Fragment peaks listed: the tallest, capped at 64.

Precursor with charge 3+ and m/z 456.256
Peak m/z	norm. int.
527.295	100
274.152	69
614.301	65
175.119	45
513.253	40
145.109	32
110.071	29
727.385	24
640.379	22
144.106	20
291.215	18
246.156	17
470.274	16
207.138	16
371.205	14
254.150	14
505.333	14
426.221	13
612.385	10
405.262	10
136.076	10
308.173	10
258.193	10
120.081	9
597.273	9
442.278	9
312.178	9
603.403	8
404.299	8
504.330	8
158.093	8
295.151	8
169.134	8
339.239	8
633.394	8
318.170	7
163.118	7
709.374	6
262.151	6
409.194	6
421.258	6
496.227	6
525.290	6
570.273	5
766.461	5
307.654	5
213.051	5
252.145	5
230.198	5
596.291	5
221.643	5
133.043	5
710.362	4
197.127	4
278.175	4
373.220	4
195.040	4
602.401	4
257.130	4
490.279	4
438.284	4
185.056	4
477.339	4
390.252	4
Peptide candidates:
1. [iTRAQ4plex]-EPVGILTSNHR 99%
Bonds covered: 10 of 10
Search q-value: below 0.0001
Taxon: Mus musculus
Measured neutral mass: 1365.746 Da
Order taken from the database: none
Assignments: 527.295 is b4, 274.152 is b1, 614.301 is y5, 175.119 is y1, 513.253 is y4, 145.109 is cleaved tag, 110.071 is immonium H, 727.385 is y6, 640.379 is b5, 246.156 is a1, 470.274 is b3, 371.205 is b2, 254.150 is internal-PVG, 426.221 is y3, 612.385 is a5, 597.273 is y5-17, 442.278 is a3, 312.178 is y2, 158.093 is y1-17, 295.151 is y2-17, 169.134 is internal-PV-28, 709.374 is y6-18, 409.194 is y3-17, 496.227 is y4-17, 307.654 is y5(2+), 596.291 is y5-18, 710.362 is y6-17, 197.127 is internal-PV, 257.130 is y4(2+)

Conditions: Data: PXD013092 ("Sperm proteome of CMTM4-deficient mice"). Organism(s): Mus musculus. Sample conditions: material: sperm; itraq mix: Cmtm4 knockout and wild type. The enzyme used for digestion was trypsin. Instrument = Q Exactive.